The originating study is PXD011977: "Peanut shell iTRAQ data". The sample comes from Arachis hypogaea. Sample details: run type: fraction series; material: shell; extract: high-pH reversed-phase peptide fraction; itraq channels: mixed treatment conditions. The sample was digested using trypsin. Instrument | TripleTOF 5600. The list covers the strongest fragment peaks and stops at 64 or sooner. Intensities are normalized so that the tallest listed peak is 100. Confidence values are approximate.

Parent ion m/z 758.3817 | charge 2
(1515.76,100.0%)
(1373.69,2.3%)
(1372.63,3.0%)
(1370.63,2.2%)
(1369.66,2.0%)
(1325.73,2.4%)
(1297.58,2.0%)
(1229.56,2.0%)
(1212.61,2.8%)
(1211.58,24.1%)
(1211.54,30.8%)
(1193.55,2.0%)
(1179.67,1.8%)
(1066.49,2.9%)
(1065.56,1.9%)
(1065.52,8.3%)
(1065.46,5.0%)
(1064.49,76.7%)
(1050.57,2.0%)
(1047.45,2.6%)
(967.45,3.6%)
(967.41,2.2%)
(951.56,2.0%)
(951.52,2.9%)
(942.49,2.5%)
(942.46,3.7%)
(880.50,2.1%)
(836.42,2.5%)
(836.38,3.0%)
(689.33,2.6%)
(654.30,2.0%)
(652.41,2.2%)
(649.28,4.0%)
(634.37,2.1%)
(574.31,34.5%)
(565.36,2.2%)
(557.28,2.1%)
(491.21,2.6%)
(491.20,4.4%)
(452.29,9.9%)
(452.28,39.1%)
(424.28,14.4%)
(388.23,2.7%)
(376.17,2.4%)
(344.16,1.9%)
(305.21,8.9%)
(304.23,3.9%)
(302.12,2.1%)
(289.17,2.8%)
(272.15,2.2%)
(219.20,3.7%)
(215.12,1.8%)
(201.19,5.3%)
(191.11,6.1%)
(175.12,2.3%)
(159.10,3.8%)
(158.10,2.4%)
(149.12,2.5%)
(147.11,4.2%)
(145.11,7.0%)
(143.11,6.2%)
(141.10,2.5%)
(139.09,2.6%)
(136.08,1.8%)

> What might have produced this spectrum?
1) [iTRAQ8plex]-FPMFDWVGGR - 99%

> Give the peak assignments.
y1 (175.12); y3 (289.17); y4 (388.23); a1 (424.28); b1 (452.28); internal PMFD (491.20); y5-NH3 (557.28); y5 (574.31); y6 (689.33); y7 (836.42); b5 (942.46); y8 (967.45); y9-NH3 (1047.45); y9 (1064.49); prec (1515.76)

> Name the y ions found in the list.
y1, y3, y4, y5, y6, y7, y8 and y9.

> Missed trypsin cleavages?
There are none.

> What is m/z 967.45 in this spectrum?
The peak at m/z 967.45 belongs to y8, i.e. the last 8 residues (MFDWVGGR), charge 1+.

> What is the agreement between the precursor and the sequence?
The computed m/z is 758.3896; the error is therefore -10.5 ppm.